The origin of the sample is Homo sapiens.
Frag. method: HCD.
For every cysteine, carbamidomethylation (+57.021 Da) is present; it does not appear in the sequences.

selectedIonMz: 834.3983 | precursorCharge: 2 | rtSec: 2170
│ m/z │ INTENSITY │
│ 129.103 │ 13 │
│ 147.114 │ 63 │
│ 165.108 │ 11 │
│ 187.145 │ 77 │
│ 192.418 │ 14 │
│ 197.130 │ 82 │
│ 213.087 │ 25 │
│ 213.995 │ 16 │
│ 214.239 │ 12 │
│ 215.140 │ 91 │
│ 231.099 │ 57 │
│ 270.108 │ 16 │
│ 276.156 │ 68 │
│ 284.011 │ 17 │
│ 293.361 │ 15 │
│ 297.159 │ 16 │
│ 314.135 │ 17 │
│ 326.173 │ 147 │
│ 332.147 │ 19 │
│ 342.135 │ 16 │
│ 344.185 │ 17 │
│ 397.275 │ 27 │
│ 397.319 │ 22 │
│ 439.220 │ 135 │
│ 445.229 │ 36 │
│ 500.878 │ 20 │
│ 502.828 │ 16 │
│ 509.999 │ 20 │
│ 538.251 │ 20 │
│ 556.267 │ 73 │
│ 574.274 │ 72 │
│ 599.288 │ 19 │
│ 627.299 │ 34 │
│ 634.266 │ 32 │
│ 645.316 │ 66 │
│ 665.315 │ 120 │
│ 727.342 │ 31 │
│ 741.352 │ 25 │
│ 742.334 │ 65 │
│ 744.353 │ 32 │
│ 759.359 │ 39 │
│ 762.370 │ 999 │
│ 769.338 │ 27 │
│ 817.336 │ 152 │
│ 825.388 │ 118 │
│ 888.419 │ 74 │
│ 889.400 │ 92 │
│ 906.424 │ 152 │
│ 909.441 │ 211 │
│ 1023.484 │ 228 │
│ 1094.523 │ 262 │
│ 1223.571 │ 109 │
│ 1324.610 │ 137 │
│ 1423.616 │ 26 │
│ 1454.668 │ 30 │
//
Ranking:
* LTETEANFPPEYEK (prob. 99%)
PTMs: none
Chemical formula: C75H110N16O27
Monoisotopic mass: 1666.7726 Da
Precursor error: +5.6 ppm
Bond coverage: 11 of 13
Organism: Homo sapiens
Neutral mass: 1666.782 Da
Order not fixed by the main ion series: L1-T2, P10-E11
Ions assigned:
y1: 147.114
y2: 276.156
y3: 439.220
y5: 665.315
y6: 762.370
y7: 909.441
y8: 1023.484
y9: 1094.523
y10: 1223.571
y11: 1324.610
b2: 215.140
b3: 344.185
b4: 445.229
b5: 574.274
b6: 645.316
b7: 759.359
b8: 906.424
y1-H2O: 129.103
y6-H2O: 744.353
y13-NH3²⁺: 769.338
b2-H2O: 197.130
b3-H2O: 326.173
b5-H2O: 556.267
b6-H2O: 627.299
b7-H2O: 741.352
b7-NH3: 742.334
b8-H2O: 888.419
b8-NH3: 889.400
a2: 187.145
precursor-H2O²⁺: 825.388
int TE-H2O: 213.087
int TE: 231.099
int TET-H2O: 314.135
int TET: 332.147